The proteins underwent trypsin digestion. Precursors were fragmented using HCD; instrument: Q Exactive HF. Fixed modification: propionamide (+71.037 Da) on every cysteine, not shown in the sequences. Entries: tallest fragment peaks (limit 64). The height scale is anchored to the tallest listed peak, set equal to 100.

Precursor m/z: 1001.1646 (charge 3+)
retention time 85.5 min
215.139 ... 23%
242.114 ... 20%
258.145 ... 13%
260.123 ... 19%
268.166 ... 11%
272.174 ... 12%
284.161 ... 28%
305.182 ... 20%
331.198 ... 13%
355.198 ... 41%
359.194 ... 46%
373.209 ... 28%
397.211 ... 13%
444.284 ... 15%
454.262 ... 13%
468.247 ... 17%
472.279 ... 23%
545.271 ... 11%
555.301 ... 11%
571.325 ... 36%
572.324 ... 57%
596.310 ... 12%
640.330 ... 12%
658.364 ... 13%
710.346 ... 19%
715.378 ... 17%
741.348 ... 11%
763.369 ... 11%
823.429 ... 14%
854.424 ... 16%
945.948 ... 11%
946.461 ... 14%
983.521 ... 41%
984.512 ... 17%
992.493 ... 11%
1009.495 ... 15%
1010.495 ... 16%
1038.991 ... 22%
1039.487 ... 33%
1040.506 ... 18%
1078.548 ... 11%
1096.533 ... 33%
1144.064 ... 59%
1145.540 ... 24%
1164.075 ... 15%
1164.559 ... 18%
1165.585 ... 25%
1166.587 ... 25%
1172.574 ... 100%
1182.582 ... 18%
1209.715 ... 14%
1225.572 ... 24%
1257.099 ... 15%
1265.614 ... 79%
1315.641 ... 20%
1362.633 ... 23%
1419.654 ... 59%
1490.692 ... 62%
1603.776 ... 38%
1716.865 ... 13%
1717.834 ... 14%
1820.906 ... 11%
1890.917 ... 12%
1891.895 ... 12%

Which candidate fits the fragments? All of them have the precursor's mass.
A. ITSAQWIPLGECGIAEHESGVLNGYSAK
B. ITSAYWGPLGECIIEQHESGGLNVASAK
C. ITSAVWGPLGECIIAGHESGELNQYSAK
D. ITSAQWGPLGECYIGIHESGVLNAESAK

Candidate C: ITSAVWGPLGECIIAGHESGELNQYSAK.

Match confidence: firm
Interpreted peaks: 215.139 = b_2, 242.114 = int. TSA-H2O, 258.145 = int. SAV, 260.123 = int. TSA, 268.166 = int. GPL, 284.161 = b_3-H2O, 305.182 = y_3, 355.198 = b_4-H2O, 359.194 = int. TSAV, 373.209 = b_4, 397.211 = int. PLGE, 444.284 = a_5, 454.262 = b_5-H2O, 468.247 = y_4, 472.279 = b_5, 596.310 = y_5, 658.364 = b_6, 710.346 = y_6, 715.378 = b_7, 823.429 = y_7, 945.948 = y_17^2, 1009.495 = y_9, 1010.495 = y_18^2, 1038.991 = y_19^2, 1039.487 = y_19^2 isotope, 1096.533 = y_10, 1144.064 = y_21^2, 1164.075 = y_22-NH3^2, 1172.574 = y_22^2, 1225.572 = y_11, 1257.099 = y_23-NH3^2, 1265.614 = y_23^2, 1362.633 = y_12, 1419.654 = y_13, 1490.692 = y_14, 1603.776 = y_15, 1716.865 = y_16, 1890.917 = y_17